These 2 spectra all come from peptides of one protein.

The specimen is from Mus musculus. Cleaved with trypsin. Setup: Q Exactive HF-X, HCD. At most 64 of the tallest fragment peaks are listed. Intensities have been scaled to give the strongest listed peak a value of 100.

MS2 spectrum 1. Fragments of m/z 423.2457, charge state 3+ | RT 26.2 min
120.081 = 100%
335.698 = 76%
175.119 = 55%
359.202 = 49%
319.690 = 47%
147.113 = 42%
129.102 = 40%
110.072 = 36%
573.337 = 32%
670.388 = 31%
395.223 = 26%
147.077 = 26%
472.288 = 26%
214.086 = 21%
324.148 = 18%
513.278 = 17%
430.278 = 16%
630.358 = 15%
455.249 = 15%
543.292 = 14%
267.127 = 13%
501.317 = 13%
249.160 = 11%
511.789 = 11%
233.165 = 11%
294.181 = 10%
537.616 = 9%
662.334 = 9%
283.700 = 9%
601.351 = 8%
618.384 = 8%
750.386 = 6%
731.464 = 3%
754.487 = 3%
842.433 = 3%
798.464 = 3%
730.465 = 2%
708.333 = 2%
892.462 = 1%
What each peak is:
y1+: 175.119
b5++: 319.690
y4+: 430.278
b8++: 455.249
y5+: 501.317
b9++: 511.789
y6+: 630.358
b6-NH3+: 750.386
y8+: 842.433
b8-NH3+: 892.462
Proposed peptide: LRRPDEAALAR 0.99

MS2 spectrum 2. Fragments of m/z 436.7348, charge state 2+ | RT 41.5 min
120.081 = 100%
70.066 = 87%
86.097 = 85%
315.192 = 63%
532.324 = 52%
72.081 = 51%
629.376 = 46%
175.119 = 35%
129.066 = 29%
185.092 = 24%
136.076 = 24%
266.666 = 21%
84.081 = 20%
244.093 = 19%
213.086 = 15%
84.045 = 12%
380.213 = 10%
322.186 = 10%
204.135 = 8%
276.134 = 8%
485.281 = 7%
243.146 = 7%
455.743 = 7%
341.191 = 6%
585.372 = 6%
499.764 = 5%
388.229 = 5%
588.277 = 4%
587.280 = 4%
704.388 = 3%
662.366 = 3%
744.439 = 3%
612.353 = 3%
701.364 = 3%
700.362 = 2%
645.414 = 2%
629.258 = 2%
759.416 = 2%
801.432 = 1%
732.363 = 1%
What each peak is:
imm. P: 70.066
imm. L/I: 86.097
imm. F: 120.081
b2+: 129.066
y1+: 175.119
int DP-CO: 185.092
int DP: 213.086
b3+: 244.093
y4++: 266.666
y5++: 315.192
y2+: 322.186
y4+: 532.324
y5-NH3+: 612.353
y5+: 629.376
y7+: 801.432
Proposed peptide: AGDPPLFR 0.99

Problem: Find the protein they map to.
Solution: NHS like 1 (Nhsl1, A0A140LIZ7).